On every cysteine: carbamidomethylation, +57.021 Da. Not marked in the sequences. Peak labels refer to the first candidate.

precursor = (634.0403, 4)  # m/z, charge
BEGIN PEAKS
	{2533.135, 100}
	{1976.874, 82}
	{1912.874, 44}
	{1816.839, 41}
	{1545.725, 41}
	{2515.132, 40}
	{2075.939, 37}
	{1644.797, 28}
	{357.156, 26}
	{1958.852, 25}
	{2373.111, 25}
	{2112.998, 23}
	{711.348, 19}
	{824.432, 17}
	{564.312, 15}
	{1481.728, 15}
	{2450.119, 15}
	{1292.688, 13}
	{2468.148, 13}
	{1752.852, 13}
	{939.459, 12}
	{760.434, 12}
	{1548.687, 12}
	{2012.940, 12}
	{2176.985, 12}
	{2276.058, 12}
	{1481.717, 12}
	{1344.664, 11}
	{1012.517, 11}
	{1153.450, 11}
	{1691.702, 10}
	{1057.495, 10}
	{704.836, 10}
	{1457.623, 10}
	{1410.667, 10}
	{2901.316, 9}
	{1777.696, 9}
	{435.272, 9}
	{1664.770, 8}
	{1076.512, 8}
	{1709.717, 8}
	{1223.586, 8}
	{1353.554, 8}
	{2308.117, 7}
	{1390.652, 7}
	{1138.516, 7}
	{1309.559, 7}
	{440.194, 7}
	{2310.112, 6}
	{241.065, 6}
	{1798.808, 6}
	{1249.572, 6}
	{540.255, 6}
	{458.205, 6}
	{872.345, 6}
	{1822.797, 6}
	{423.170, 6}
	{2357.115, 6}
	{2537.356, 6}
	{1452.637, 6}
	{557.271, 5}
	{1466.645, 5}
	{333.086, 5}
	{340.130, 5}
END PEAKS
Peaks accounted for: 435.27: y3, 564.31: y4, 711.35: y5, 824.43: y6, 939.46: y7, 1076.51: y8, 1223.59: y9, 704.84: y11++, 1545.73: y12, 1644.80: y13, 1816.84: y15, 1976.87: y16, 2075.94: y17, 2176.99: y18, 2276.06: y19, 2373.11: y20, 357.16: b3, 458.21: b4, 557.27: b5, 1457.62: b13, 1709.72: b15, 1822.80: b16, 760.43: y6-CH4SO, 1012.52: y8-CH4SO, 1344.66: y11-CH4SO, 1390.65: y11-H2O, 1481.73: y12-CH4SO, 1752.85: y15-CH4SO, 1912.87: y16-CH4SO, 1958.85: y16-H2O, 2113.00: y18-CH4SO, 440.19: b4-H2O, 1691.70: b15-H2O, 2533.14: parent, 333.09: int. CGD
Best candidate: CPVTVCGDVHGQFHDLM[+15.9949]ELFR
Certainty: confident, 99%
Competing matches: none found
Molecular formula: C109H165N31O33S3
Theoretical neutral mass: 2532.1348 Da
Precursor mass error: -1.1 ppm
Bond coverage: 16 of 20
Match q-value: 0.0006

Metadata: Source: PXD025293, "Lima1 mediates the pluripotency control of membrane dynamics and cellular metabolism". The sample material stems from Mus musculus. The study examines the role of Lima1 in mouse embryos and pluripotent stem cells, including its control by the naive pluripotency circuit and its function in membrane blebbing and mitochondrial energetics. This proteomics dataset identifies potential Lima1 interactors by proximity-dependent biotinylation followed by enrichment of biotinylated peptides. Proximity-biotinylated lysates (1 mg) digested with LysC/trypsin; biotinylated peptides enriched with anti-biotin antibody beads; C18 Stage tips; nanoElute C18 90 min gradient; timsTOF Pro positive mode PASEF. Experimental condition: treatment: proximity-dependent biotinylation of Lima1 interactors; extract: anti-biotin antibody enrichment of biotinylated peptides. Digestion enzyme: trypsin. Spectra were acquired on timsTOF Pro. Fragments with a clear isotope pattern were recalculated as singly charged ions.